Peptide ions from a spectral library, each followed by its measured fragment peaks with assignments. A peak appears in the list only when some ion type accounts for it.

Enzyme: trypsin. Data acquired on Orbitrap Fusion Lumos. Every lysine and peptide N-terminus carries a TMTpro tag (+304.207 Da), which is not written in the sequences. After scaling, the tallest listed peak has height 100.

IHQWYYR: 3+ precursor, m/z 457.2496
110.071 100 imm(H)
266.125 7 internal-HQ
278.182 13 b2++
305.214 43 whole tag
321.155 17 y2-NH3+
338.181 19 y2+
342.211 18 b3++
390.303 33 a1+
418.298 94 b1+
501.245 41 y3+
527.362 11 a2+
555.357 32 b2+
670.297 4 y4-NH3+
687.324 52 y4+
798.355 20 y5-NH3+
815.380 36 y5+
952.443 17 y6+
Probability: 0.99

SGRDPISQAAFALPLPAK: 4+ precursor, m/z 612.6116
120.080 9 imm(F)
183.149 10 internal-PI-CO
211.144 4 internal-PI
216.097 1 internal-SQ
219.113 1 internal-AF
305.214 2 whole tag
310.208 41 y3++
360.702 1 b4++
451.319 28 y1+
465.770 2 b6++
522.356 28 y2+
573.314 8 b8++
608.833 24 b9++
619.408 69 y3+
644.351 65 b10++
717.885 65 b11++
753.403 100 b12++
809.945 27 b13++
829.545 6 y5+
858.474 1 b14++
1216.661 1 b9+
1287.694 2 b10+
1477.807 1 a12+
1505.807 2 b12+
1618.891 1 b13+
Probability: 0.99